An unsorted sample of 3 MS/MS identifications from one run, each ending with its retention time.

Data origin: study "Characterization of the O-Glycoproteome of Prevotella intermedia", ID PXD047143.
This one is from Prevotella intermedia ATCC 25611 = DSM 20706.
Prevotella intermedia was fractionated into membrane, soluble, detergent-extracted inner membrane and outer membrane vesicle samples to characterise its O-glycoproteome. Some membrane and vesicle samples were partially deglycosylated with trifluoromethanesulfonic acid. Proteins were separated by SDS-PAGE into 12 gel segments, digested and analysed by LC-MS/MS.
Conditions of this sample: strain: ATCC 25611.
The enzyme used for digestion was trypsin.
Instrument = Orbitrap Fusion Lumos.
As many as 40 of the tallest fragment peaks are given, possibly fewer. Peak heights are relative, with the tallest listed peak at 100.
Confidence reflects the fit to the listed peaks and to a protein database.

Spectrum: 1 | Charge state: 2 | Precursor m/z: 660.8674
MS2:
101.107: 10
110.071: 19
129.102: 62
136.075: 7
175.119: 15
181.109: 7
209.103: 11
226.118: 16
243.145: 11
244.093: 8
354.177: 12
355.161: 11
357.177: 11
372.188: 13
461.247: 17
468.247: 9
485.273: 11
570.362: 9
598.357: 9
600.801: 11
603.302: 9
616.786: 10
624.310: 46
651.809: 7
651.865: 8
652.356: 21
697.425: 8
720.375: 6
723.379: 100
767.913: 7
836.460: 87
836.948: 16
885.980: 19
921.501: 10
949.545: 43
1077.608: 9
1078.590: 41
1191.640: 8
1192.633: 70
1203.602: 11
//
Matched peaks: 101.107 -> a(1), 136.075 -> Imm-Y, 175.119 -> y(1), 226.118 -> b(2)-NH3, 243.145 -> b(2), 244.093 -> internal NQ(+0.98), 354.177 -> b(3)-H2O, 355.161 -> b(3)-NH3, 357.177 -> internal NQ(+0.98)L, 372.188 -> b(3), 461.247 -> y(4), 468.247 -> b(4)-NH3, 485.273 -> b(4), 570.362 -> a(5), 598.357 -> b(5), 624.310 -> y(5), 651.865 -> parent-H2O^2, 652.356 -> parent-NH3^2, 697.425 -> b(6), 723.379 -> y(6), 836.460 -> y(7), 949.545 -> y(8), 1078.590 -> y(9), 1192.633 -> y(10)
Candidate: KNQ(+0.98)LIVYTQGR (good)
tR = 26.3 min

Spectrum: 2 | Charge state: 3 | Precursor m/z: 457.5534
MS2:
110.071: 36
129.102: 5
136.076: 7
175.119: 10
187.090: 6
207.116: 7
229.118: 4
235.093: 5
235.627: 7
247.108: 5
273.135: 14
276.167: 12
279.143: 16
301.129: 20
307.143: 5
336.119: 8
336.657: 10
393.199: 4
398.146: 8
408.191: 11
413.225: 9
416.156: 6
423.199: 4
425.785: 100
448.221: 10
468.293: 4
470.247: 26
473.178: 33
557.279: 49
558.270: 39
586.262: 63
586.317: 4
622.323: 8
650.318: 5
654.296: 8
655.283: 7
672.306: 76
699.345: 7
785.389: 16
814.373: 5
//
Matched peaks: 110.071 -> Imm-H, 136.076 -> Imm-Y, 175.119 -> y(1), 207.116 -> y(3)^2, 229.118 -> internal LN(+0.98), 235.627 -> y(4)^2, 273.135 -> a(2), 276.167 -> y(2), 279.143 -> y(5)^2, 301.129 -> b(2), 336.119 -> internal YDG, 336.657 -> y(6)^2, 393.199 -> y(7)^2, 398.146 -> b(3)-H2O, 413.225 -> y(3), 416.156 -> b(3), 470.247 -> y(4), 473.178 -> b(4), 557.279 -> y(5), 558.270 -> a(5), 586.262 -> b(5), 654.296 -> y(6)-H2O, 655.283 -> y(6)-NH3, 672.306 -> y(6), 699.345 -> b(6), 785.389 -> y(7), 814.373 -> b(7)
Candidate: HYDGLLN(+0.98)SGHTR (firm)
tR = 22.6 min

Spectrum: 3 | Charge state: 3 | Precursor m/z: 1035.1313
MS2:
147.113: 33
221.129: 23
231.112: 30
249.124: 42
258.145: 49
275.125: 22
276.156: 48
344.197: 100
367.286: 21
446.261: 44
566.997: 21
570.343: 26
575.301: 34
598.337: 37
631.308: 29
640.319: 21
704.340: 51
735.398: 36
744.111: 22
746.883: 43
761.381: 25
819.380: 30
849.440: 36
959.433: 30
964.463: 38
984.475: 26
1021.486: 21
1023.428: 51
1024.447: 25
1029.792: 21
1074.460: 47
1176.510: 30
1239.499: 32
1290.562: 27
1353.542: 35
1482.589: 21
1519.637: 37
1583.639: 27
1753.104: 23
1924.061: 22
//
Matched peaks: 147.113 -> y(1), 221.129 -> a(2), 231.112 -> b(2)-H2O, 249.124 -> b(2), 258.145 -> y(2)-H2O, 275.125 -> internal HH, 276.156 -> y(2), 344.197 -> b(3)-H2O, 446.261 -> y(4), 570.343 -> a(5), 575.301 -> y(5), 598.337 -> b(5), 631.308 -> b(11)-NH3^2, 704.340 -> y(6), 735.398 -> b(6), 819.380 -> y(7), 849.440 -> b(7), 959.433 -> y(9)-CH4SO, 964.463 -> b(8), 1021.486 -> b(9), 1023.428 -> y(9), 1074.460 -> y(10)-CH4SO, 1239.499 -> y(11), 1353.542 -> y(12), 1482.589 -> y(13), 1519.637 -> y(14)-CH4SO, 1583.639 -> y(14)
Candidate: FTIVHHNN(+0.98)GKEEITENTDGM(+15.99)DEEAVEK (good)
tR = 27.3 min